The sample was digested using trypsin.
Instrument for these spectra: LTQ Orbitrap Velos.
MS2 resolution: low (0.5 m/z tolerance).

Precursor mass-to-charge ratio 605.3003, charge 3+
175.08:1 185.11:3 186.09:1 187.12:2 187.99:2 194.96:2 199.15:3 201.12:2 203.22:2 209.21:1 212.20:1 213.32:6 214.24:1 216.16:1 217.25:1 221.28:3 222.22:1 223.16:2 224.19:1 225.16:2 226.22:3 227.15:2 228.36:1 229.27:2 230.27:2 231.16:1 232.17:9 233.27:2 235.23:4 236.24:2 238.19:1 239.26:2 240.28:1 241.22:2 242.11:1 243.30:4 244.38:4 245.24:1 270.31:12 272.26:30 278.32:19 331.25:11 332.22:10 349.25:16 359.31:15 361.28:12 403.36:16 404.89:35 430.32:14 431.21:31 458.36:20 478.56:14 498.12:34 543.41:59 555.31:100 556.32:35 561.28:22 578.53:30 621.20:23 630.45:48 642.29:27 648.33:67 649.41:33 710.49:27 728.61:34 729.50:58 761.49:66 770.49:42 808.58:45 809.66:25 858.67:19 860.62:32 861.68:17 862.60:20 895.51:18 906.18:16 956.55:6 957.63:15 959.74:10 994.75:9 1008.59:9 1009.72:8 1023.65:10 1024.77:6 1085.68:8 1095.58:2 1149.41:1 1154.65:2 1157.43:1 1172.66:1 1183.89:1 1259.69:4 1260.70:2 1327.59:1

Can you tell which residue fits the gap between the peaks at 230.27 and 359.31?
A difference of 129.04 is observed; it matches glutamate (E), residue mass 129.04.

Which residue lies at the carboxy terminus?
Residue: arginine (R).

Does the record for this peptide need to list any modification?
No, none to report.

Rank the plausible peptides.
KTEPWQWESSPPSVR (confidence 0.99)

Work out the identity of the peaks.
b2	230.27
y5++	278.32
a3	331.25
b3	359.31
y3	361.28
y4	458.36
b7++	478.56
b8++	543.41
y5	555.31
y5 iso1	556.32
b10++	630.45
y6 or b5	642.29
y12++	728.61
y7	729.50
b6	770.49
y8	858.67
b7	956.55
b8	1085.68
b10	1259.69
b10 iso1	1260.70